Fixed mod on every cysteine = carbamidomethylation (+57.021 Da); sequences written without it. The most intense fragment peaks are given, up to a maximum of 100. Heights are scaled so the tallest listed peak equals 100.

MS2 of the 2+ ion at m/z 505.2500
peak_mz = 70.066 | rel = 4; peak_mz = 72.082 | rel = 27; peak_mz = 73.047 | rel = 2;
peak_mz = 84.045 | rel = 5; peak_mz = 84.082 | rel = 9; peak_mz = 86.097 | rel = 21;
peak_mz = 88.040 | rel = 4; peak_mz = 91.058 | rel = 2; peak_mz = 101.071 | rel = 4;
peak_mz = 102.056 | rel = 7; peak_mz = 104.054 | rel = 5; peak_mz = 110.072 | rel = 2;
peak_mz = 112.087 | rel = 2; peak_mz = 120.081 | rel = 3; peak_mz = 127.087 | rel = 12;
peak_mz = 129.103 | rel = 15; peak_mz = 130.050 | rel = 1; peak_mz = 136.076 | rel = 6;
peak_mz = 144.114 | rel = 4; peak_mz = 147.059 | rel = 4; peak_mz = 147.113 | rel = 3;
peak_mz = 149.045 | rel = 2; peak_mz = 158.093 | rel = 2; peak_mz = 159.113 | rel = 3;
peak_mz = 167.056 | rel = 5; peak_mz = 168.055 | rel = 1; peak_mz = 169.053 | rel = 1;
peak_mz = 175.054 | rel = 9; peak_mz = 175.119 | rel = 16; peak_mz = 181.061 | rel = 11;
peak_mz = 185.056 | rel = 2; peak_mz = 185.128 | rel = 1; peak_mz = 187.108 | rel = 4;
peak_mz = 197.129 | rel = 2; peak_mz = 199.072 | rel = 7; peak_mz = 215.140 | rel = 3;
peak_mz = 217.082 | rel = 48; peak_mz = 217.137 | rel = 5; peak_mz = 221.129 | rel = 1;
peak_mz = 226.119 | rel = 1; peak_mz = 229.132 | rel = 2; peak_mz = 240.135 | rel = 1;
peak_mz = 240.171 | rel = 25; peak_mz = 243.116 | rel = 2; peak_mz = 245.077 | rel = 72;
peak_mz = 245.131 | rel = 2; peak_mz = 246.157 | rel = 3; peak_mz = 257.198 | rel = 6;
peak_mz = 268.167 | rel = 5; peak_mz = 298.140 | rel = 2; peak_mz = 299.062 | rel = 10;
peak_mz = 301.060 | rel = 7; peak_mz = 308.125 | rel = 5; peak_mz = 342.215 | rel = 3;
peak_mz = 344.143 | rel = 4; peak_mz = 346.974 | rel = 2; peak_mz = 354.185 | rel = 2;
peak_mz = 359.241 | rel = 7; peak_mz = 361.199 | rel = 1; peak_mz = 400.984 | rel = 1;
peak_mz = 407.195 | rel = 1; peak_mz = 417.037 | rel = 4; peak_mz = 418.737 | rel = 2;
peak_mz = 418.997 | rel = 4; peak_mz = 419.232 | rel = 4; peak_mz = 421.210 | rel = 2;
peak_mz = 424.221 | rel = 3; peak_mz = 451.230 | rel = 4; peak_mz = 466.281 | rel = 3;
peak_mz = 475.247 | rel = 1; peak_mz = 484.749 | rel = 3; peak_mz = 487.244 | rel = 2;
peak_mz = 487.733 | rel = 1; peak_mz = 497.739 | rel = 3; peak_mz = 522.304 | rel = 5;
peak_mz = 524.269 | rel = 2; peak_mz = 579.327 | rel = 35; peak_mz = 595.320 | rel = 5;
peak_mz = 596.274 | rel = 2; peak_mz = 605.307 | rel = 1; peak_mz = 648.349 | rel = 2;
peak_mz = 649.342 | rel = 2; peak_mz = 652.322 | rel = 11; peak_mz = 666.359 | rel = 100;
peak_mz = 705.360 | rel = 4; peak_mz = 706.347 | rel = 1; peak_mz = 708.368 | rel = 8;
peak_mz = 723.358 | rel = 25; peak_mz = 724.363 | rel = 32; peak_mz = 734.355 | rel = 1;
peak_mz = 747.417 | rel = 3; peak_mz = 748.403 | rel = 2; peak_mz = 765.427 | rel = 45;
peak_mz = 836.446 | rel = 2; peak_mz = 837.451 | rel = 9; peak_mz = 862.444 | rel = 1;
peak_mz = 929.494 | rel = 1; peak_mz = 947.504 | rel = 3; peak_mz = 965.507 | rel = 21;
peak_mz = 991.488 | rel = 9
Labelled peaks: 666.359 -> y6 | 245.077 -> b2 | 217.082 -> a2 | 765.427 -> y7 | 579.327 -> y5 | 72.082 -> immonium V | 86.097 -> immonium L/I | 175.119 -> y1 | 102.056 -> immonium E | 359.241 -> y3 | 136.076 -> immonium Y | 84.045 -> immonium E-H2O | 308.125 -> int SGY | 522.304 -> y4 | 344.143 -> b3 | 88.040 -> a1 | 187.108 -> int VS | 246.157 -> y2 | 747.417 -> y7-H2O | 159.113 -> int VS-CO | 342.215 -> y3-NH3 | 229.132 -> y2-NH3 | 748.403 -> y7-NH3 | 648.349 -> y6-H2O | 112.087 -> immonium R-NH3 | 421.210 -> int SGYL | 158.093 -> y1-NH3 | 407.195 -> int VSGY | 185.128 -> int LA
First choice: DEVSGYLAR
Posterior probability: 99%
Matched intensity: 55% | Bonds covered: 7 of 8 | Protein: SEC-C domain-containing protein (HWQ14_16325, A0A7H8UI14) | Protein positions: 484-492 | Measured neutral mass: 1008.485 Da | Order taken from the database: D1-E2

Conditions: The sample was prepared from Enterobacter cloacae. Conditions of this sample: strain: ATCC 23355; material: cell lysate; extract: streptavidin enrichment of click-labelled proteins. Digested with trypsin. Data were collected on Q Exactive Plus. Multiply charged fragments may be listed at their singly charged m/z, since the data were charge-deconvoluted.